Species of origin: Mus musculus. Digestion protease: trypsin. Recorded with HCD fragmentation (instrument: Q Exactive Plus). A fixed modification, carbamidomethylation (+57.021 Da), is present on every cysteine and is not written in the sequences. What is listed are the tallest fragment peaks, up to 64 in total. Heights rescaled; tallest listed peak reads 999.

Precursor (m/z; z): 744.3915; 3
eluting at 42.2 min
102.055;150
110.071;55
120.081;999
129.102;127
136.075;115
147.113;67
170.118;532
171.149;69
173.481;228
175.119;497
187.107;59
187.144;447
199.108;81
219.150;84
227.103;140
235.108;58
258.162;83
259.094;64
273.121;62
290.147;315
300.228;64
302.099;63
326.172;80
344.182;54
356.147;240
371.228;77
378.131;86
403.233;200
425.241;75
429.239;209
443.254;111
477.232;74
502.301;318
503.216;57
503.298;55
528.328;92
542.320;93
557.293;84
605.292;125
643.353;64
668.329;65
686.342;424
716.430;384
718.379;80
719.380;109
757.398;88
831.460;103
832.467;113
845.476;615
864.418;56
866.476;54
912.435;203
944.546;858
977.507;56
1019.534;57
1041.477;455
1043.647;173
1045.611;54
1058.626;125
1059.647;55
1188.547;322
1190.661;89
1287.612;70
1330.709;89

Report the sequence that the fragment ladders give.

A precursor at m/z 744.3915 with charge 3+ means a neutral mass of 2230.153 Da.

Start at 19.018 (water plus a proton) and follow the y series from the C-terminus:
y1 175.119: +156.101 = R
y2 290.147: +115.028 = D
y3 403.233: +113.086 = L/I
y4 502.301: +99.068 = V
y(n) 716.430: +214.129 = tentatively L/I + T, order unknown
y(n) 845.476: +129.046 = E
y(n) 944.546: +99.070 = V
Intact peptide (MH+) less the final y ion: 1286.61 = a stretch of undetermined residues

Take a proton (1.007) as the start and read the b series from the N-terminus:
b(n) 557.293: +556.286 = a stretch of undetermined residues
b(n) 686.342: +129.049 = E
b(n) 912.435: +226.093 = tentatively E + P, order unknown
b(n) 1041.477: +129.042 = E
b(n) 1188.547: +147.070 = F
b(n) 1287.612: +99.065 = V

From these steps alone: (556.286 Da)E(226.093 Da)EFVVE(214.129 Da)VLDR. L stands for leucine or isoleucine, which have the same mass.

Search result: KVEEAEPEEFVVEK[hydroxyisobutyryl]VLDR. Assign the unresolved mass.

556.286: KVEEA, 556.286 by calculation
226.093: PE, 226.095 by calculation
214.129: K[hydroxyisobutyryl], 214.132 by calculation
The whole peptide comes to 2230.137 Da, against 2230.153 measured.

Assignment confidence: strong
Fragment assignments: 175.119: y(1); 290.147: y(2); 403.233: y(3); 502.301: y(4); 716.430: y(5); 845.476: y(6); 944.546: y(7); 557.293: b(5); 686.342: b(6); 912.435: b(8); 1041.477: b(9); 1188.547: b(10); 1287.612: b(11); 273.121: y(2)-NH3; 668.329: b(6)-H2O; 199.108: internal EP-CO; 227.103: internal EP; 259.094: internal EE; 326.172: internal EK[hydroxyisobutyryl]-H2O; 344.182: internal EK[hydroxyisobutyryl]; 356.147: internal EPE; 425.241: internal VEK[hydroxyisobutyryl]-H2O; 443.254: internal VEK[hydroxyisobutyryl]; 503.216: internal PEEF; 542.320: internal VVEK[hydroxyisobutyryl]; 102.055: imm E; 120.081: imm F